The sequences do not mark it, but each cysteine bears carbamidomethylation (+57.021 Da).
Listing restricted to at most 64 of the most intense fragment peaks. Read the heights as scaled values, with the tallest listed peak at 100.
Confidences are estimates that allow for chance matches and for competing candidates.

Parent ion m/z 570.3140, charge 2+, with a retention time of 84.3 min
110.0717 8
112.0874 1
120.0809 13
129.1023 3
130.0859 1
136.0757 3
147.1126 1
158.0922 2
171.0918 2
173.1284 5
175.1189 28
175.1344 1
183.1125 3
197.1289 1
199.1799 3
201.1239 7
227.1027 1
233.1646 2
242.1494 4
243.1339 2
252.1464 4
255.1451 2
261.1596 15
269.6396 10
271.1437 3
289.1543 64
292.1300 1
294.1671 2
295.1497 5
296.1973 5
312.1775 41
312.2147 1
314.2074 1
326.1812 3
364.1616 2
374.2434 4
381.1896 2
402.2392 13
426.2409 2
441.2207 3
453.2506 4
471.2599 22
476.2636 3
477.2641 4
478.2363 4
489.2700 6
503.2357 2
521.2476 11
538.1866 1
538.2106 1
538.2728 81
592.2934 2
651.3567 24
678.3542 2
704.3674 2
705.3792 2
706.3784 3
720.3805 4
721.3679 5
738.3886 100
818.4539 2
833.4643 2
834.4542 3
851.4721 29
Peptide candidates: {"(+27.99)-FLLSLPEHR": 0.90}
PTMs: formylation on the N-terminus
Molecular formula: C53H82N14O14
Monoisotopic mass: 1138.6135 Da
Mass error: -0.0 ppm
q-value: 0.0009
Protein match: 26S proteasome non-ATPase regulatory subunit 6 (PSMD6, Q15008)
Position in protein: 24-32
Measured neutral mass: 1138.613 Da
What each peak is:
mz,ion
110.0717,imm(H)
112.0874,imm(R-NH3)
120.0809,imm(F)
158.0922,y1-NH3+
173.1284,internal-LS-CO
175.1189,y1+
183.1125,internal-LS-H2O
201.1239,internal-LS
227.1027,internal-PE
261.1596,a2+
269.6396,y4++
271.1437,b2-H2O+
289.1543,b2+
294.1671,y2-H2O+
295.1497,y2-NH3+
296.1973,internal-LLS-H2O
312.1775,y2+
314.2074,internal-LLS
326.1812,y5++
364.1616,internal-PEH
374.2434,a3+
402.2392,b3+
426.2409,y7++
441.2207,y3+
471.2599,b4-H2O+
489.2700,b4+
521.2476,y4-NH3+
538.2728,y4+
651.3567,y5+
720.3805,y6-H2O+
721.3679,y6-NH3+
738.3886,y6+
833.4643,y7-H2O+
834.4542,y7-NH3+
851.4721,y7+

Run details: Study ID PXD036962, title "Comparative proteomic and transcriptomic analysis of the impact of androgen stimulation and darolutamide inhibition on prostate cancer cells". Sampled organism(s): Homo sapiens. Sample details: strain: VCaP; material: prostate cancer cell line. Digestion protease: trypsin. Tandem mass spectra were obtained on Q Exactive Plus by means of HCD fragmentation.